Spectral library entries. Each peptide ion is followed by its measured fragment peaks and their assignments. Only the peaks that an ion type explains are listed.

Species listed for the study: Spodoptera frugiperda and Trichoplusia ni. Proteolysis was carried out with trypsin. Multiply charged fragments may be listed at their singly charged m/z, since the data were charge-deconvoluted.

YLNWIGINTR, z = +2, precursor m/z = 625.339
136.076|39.6 "Y immonium"
159.092|3.9 "W immonium"
175.120|4.4 "y1"
216.098|17.0 "int(NT)"
228.134|3.1 "int(LN)"
249.160|49.7 "a2"
273.135|14.6 "int(NW-CO)"
276.167|2.5 "y2"
277.155|24.6 "b2"
301.130|9.1 "int(NW)"
329.184|1.9 "int(INT)"
390.210|8.0 "y3"
391.198|25.5 "b3"
414.214|8.7 "int(LNW)"
478.752|1.7 "y8-NH3 2+"
503.296|6.2 "y4"
543.293|2.9 "y5-NH3"
549.284|8.9 "a4"
560.316|100.0 "y5"
577.277|5.4 "b4"
616.822|3.2 "p-NH3 2+"
656.374|2.0 "y6-NH3"
673.401|74.0 "y6"
842.452|1.8 "b7-H2O"
859.481|50.5 "y7"
956.500|13.0 "b8-H2O"
973.523|99.2 "y8"
1069.584|2.5 "y9-NH3"
1086.603|8.5 "y9"
Certainty: confident

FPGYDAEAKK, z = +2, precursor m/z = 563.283
120.081|11.8 "F immonium"
129.103|10.1 "y1-H2O"
130.086|4.3 "y1-NH3"
136.076|1.0 "Y immonium"
147.113|8.1 "y1"
155.081|4.6 "int(PG)"
200.139|1.8 "int(AK)"
217.134|10.3 "a2"
245.127|5.2 "b2"
275.206|3.2 "y2"
302.149|1.8 "b3"
346.244|5.5 "y3"
407.157|1.0 "int(GYDA)"
433.171|4.1 "int(PGYD)"
504.207|1.5 "int(PGYDA)"
546.325|4.6 "y5"
580.235|1.1 "b5"
661.351|10.2 "y6"
780.318|1.2 "b7"
824.408|6.5 "y7"
851.368|1.3 "b8"
863.427|1.2 "y8-H2O"
881.440|44.8 "y8"
960.480|4.9 "y9-H2O"
978.490|100.0 "y9"
Certainty: confident

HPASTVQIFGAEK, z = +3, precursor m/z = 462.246
120.081|19.5 "F immonium"
129.066|6.2 "int(GA)"
129.102|8.7 "y1-H2O"
130.086|5.0 "y1-NH3"
147.113|12.3 "y1"
205.097|8.5 "int(FG)"
228.134|3.6 "int(VQ)"
235.119|39.7 "b2"
258.109|3.7 "int(GAE)"
258.145|19.4 "y2-H2O"
276.133|6.5 "int(FGA)"
276.155|13.1 "y2"
288.146|23.6 "b3-H2O"
306.156|7.3 "b3"
318.181|5.7 "int(IFG)"
347.192|13.1 "y3"
375.178|7.3 "b4-H2O"
393.189|5.8 "b4"
404.215|58.7 "y4"
405.177|8.0 "int(FGAE)"
466.242|6.6 "a5"
476.226|68.8 "b5-H2O"
494.236|61.3 "b5"
533.273|3.2 "y5-H2O"
551.283|100.0 "y5"
565.309|11.5 "a6"
575.294|30.6 "b6-H2O"
593.305|40.0 "b6"
664.367|62.8 "y6"
693.364|3.4 "a7"
703.352|16.5 "b7-H2O"
721.364|40.6 "b7"
774.416|25.2 "y7-H2O"
775.400|48.0 "y7-NH3"
792.426|31.7 "y7"
816.431|4.0 "b8-H2O"
834.451|7.3 "b8"
Certainty: confident

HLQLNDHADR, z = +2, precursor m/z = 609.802
175.119|14.4 "y1"
223.156|44.3 "a2"
242.150|3.5 "int(LQ)"
251.151|51.3 "b2"
290.148|1.3 "y2"
361.198|16.9 "b3-H2O"
379.209|4.5 "b3"
464.302|1.1 "a4"
476.224|1.4 "y8-NH3 2+"
481.216|1.1 "y4-NH3"
484.733|1.5 "y8 2+"
492.293|1.3 "b4"
498.243|33.9 "y4"
613.268|3.1 "y5"
721.359|8.0 "b6"
727.315|14.2 "y6"
823.376|1.4 "y7-NH3"
840.398|32.4 "y7"
950.443|9.0 "y8-H2O"
951.427|25.0 "y8-NH3"
968.455|87.5 "y8"
1044.493|7.1 "b9"
1063.528|1.1 "y9-H2O"
1064.509|1.7 "y9-NH3"
1081.542|51.8 "y9"
1218.600|100.0 "p"
Certainty: confident

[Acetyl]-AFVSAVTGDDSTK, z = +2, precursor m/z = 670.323
120.081|45.4 "F immonium"
129.103|2.7 "y1-H2O"
147.113|3.2 "y1"
187.108|3.2 "int(VS)"
201.123|1.6 "int(VT)"
219.150|5.4 "int(FV-CO)"
240.134|4.2 "int(VSA-H2O)"
247.145|1.6 "int(FV)"
248.161|4.9 "y2"
258.145|2.7 "int(VSA)"
261.124|65.6 "b2"
316.166|7.8 "int(FVS-H2O)"
332.197|8.5 "a3"
334.176|4.0 "int(FVS)"
335.191|8.8 "y3"
359.192|1.1 "int(SAVT)"
360.192|26.1 "b3"
389.130|3.2 "int(TGDD)"
429.214|27.2 "b4-H2O"
447.227|7.3 "b4"
450.220|11.2 "y4"
500.251|21.5 "b5-H2O"
518.260|3.7 "b5"
565.248|5.7 "y5"
617.333|1.2 "b6"
622.268|31.5 "y6"
705.303|5.9 "y7-H2O"
723.318|57.2 "y7"
804.376|1.5 "y8-H2O"
822.385|46.6 "y8"
893.422|37.1 "y9"
962.448|8.5 "y10-H2O"
980.455|100.0 "y10"
1079.522|11.7 "y11"
Certainty: confident

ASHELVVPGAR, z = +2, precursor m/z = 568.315
175.119|8.7 "y1"
239.114|2.9 "int(HE-CO)"
267.110|11.0 "int(HE)"
278.124|12.4 "b3-H2O"
296.136|29.4 "b3"
383.205|12.8 "y4-NH3"
397.183|9.0 "a4"
400.231|40.5 "y4"
407.169|3.0 "b4-H2O"
425.179|36.8 "b4"
499.298|32.9 "y5"
538.264|15.8 "b5"
559.312|4.7 "p-H2O 2+"
598.368|57.6 "y6"
637.333|13.6 "b6"
711.454|82.7 "y7"
840.494|100.0 "y8"
977.553|63.8 "y9"
1064.585|8.2 "y10"
1135.620|61.4 "p"
Certainty: confident